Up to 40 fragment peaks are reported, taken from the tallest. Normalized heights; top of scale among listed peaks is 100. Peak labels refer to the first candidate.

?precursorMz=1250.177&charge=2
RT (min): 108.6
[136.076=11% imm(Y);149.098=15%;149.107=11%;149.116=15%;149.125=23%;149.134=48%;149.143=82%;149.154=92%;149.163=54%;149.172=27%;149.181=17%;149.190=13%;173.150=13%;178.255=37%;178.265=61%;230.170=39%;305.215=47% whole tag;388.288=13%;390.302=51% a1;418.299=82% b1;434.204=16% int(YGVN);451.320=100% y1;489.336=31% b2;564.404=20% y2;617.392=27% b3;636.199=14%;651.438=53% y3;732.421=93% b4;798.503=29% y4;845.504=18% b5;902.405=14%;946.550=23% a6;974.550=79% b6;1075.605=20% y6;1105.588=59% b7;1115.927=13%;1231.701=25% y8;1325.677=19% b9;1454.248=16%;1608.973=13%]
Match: [TMTpro]-IAQDLEMYGVNYFSIK[TMTpro] (prob. 0.99)
Modified residues: a TMTpro tag on the N-terminus and a TMTpro tag on K16; Molecular formula: C103[13C]14H181N21[15N]4O32S; Theoretical neutral mass: 2498.3376 Da; Bonds covered: 14 of 15; Protein: Moesin (Msn, P26041); Position in protein: 194-209; Protein's organism: Mus musculus; Observed mass: 2498.339 Da

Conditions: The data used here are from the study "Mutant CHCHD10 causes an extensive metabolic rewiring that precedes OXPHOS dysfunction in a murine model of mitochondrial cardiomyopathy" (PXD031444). The material is from Mus musculus. Sample details: material: heart. The proteins underwent trypsin digestion. Spectra were acquired by HCD fragmentation; the instrument was Orbitrap Fusion Lumos.